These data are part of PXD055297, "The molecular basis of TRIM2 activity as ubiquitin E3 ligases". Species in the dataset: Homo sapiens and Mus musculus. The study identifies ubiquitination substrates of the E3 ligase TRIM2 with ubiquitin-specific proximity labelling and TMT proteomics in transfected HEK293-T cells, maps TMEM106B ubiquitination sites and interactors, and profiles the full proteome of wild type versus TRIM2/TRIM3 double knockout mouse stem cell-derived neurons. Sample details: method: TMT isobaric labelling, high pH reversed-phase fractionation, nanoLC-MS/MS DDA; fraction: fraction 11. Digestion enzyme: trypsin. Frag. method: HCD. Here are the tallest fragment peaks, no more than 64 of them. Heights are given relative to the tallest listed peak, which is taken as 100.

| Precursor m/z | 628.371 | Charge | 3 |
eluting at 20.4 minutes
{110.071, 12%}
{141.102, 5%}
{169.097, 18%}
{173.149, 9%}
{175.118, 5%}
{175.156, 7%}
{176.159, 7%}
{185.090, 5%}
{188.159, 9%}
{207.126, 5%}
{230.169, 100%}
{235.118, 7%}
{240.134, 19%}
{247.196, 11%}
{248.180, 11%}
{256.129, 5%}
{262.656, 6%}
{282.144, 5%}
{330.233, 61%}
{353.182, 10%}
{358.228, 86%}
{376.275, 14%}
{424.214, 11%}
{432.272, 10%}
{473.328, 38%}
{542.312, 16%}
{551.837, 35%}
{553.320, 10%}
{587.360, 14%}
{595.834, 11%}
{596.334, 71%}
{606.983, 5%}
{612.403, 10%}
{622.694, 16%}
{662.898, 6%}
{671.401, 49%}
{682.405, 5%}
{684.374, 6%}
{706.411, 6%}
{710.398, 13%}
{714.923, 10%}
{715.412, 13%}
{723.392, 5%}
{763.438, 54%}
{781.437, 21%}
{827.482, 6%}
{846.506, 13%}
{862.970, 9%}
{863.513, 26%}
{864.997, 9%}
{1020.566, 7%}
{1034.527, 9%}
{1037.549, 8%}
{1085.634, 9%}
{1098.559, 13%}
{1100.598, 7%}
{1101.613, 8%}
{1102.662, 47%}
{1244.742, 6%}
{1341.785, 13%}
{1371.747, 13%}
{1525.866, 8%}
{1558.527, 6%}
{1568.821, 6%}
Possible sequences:
1. (+229.16)-QPSPAAPAAPHRPK(+229.16) (confident, 99%)
Theoretical neutral mass: 1882.0943 Da
Share of listed intensity explained: 71%
Backbone bonds with an ion: 9 of 13
Protein: Zinc finger protein 48 (Znf48, Q3US17)
Protein's organism: Mus musculus
Observed mass: 1882.091 Da
Peak assignments: 110.07 [imm H], 141.10 [internal PA-CO], 169.10 [internal PA], 185.09 [internal PS], 230.17 [cleaved tag], 235.12 [internal PH], 240.13 [internal PAA], 256.13 [internal SPA], 282.14 [internal PSP], 330.23 [a1+], 353.18 [internal PSPA], 358.23 [b1+], 376.28 [y1+], 432.27 [y5++], 473.33 [y2+], 542.31 [b3+], 551.84 [y8++], 587.36 [y9++], 612.40 [y3-NH3+], 622.69 [p-NH3+++], 662.90 [y11-NH3++], 671.40 [y11++], 682.41 [a5+], 706.41 [y12-NH3++], 710.40 [b5+], 714.92 [y12++], 763.44 [y13++], 781.44 [b6+], 846.51 [y5-NH3+], 1020.57 [b9+], 1085.63 [y8-NH3+], 1100.60 [b10-NH3+], 1102.66 [y8+], 1244.74 [y10+], 1341.79 [y11+], 1525.87 [y13+]